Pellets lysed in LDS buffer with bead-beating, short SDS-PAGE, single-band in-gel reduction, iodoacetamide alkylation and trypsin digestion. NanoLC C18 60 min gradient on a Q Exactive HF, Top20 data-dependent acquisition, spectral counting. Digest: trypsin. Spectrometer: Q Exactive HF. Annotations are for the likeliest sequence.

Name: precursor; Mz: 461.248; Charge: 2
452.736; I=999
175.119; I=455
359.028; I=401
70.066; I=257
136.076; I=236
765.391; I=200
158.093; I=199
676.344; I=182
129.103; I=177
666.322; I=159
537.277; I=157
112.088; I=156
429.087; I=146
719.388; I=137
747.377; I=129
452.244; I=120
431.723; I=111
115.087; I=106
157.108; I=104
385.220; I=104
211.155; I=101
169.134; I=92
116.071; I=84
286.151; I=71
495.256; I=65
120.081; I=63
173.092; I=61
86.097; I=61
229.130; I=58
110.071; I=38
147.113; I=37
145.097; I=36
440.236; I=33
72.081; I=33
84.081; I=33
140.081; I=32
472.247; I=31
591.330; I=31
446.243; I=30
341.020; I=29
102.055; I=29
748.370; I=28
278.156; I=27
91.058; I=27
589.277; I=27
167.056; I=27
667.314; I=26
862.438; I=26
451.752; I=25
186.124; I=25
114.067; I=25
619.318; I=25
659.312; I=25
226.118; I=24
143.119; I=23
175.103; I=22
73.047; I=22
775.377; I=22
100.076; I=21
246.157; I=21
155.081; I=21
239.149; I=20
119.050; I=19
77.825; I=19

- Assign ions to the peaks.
  72.08 [V immonium], 102.06 [E immonium], 112.09 [R-NH3 immonium], 120.08 [F immonium], 157.11 [y1-H2O+], 158.09 [y1-NH3+], 175.12 [y1+], 229.13 [y2-NH3+], 239.15 [b2-NH3+], 246.16 [y2+], 286.15 [y3-NH3+], 385.22 [b3+], 452.24 [precursor-H2O++], 452.74 [precursor-NH3++], 472.25 [b4+], 537.28 [y5+], 591.33 [a5+], 619.32 [b5+], 659.31 [b6-NH3+], 666.32 [y6+], 676.34 [b6+], 719.39 [a7+], 747.38 [b7+], 748.37 [y7-NH3+], 765.39 [y7+]

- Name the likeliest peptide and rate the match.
  RVESFGAR
Posterior probability: 99%
Close rivals: none in contention

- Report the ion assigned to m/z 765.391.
  m/z 765.391, ion y7+, the last 7 residues (VESFGAR), charge 1+.

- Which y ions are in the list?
  y1, y2, y5, y6 and y7.

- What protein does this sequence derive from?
  Transketolase (TK) (tktB, Q0RP63), residues 165 to 172.

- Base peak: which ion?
  m/z 452.736 is precursor-NH3++: the whole peptide after loss of ammonia.